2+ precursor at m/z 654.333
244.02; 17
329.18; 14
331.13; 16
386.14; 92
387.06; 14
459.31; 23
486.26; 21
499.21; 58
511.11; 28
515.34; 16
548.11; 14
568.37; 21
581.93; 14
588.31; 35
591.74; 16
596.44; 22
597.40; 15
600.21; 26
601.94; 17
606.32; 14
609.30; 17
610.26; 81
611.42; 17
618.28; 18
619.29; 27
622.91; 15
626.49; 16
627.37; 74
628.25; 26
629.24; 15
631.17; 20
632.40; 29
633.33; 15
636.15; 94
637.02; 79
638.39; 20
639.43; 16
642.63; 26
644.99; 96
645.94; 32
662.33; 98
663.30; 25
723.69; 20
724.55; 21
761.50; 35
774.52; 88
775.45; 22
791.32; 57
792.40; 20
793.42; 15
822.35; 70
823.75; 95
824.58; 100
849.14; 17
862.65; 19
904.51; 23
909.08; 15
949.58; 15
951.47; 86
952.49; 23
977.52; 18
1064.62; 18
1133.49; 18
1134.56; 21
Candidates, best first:
#1 TAAIEYAEQGVR (99%)
Mods: none | Calculated mass: 1306.6517 Da | Measured neutral mass: 1306.651 Da | Order not shown by the fragments: T1-A2, Y6-A7, G10-V11
Fragment matches: 244.02 [b3+], 329.18 [a4+], 331.13 [y3+], 459.31 [y4+], 486.26 [b5+], 568.37 [y10++], 588.31 [y5+], 644.99 [precursor-H2O++], 822.35 [y7+], 951.47 [y8+], 952.49 [y8+ isotope], 977.52 [b9+], 1064.62 [y9+], 1133.49 [b11+]

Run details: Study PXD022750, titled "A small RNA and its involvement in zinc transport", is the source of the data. Organism(s): Haloferax volcanii. The sample: strain: H66; genotype: wild type; material: cells; extract: cytosolic fraction; medium: Hv-Ca medium with uracil; time: exponential phase (OD650 0.6-0.74). The digestion used trypsin. The spectra come from LTQ Orbitrap Velos, and fragmentation was by CID. MS2 resolution: low (0.5 m/z tolerance).